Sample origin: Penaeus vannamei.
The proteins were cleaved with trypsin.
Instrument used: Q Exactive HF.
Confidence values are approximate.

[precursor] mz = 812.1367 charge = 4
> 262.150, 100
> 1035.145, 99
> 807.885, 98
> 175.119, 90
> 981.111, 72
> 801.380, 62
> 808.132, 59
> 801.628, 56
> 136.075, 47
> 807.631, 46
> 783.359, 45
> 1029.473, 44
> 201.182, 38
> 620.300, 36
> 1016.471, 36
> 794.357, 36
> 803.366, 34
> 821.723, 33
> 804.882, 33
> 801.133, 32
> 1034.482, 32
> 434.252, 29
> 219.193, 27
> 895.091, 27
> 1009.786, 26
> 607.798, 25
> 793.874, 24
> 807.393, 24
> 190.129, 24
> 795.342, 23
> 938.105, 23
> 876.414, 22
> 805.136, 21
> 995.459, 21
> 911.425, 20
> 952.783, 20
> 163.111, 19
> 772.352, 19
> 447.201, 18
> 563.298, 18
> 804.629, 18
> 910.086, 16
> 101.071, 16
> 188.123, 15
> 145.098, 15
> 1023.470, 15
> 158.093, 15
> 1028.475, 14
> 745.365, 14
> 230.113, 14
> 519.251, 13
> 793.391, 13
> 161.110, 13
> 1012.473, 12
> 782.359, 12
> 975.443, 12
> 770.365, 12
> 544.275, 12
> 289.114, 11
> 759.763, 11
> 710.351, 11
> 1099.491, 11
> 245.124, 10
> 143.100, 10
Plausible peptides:
1. [+304.2054]-EETSSGYRPYRPTSGSSSTQYTQESR - almost certain
PTMs: an iTRAQ 8-plex tag on the N-terminus; Monoisotopic mass: 3244.5175 Da; Cleavages seen: 13 of 25; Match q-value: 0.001; Species: Penaeus vannamei; Observed mass: 3244.518 Da; Residues whose order the peaks leave open: T3-S5, G6-R8, P9-R11, P12-S17, Q23-E24
Marked peaks: {"101.07": "Imm-Q", "136.08": "Imm-Y", "158.09": "y1-NH3", "175.12": "y1", "230.11": "internal TQ", "245.12": "y2-NH3", "262.15": "y2", "434.25": "b1", "447.20": "y7-H2O++", "519.25": "y4", "544.28": "b11+++", "563.30": "b2", "607.80": "b8++", "620.30": "y5", "745.37": "b18+++", "783.36": "y6", "803.37": "y21+++", "807.39": "b11-NH3++", "807.63": "precursor-H2O++++", "807.89": "precursor-NH3++++", "808.13": "precursor-NH3++++ 13C", "821.72": "b20+++", "895.09": "y24+++", "911.43": "y7", "938.11": "y25+++", "995.46": "b24+++", "1012.47": "y8", "1016.47": "y18++", "1099.49": "y9"}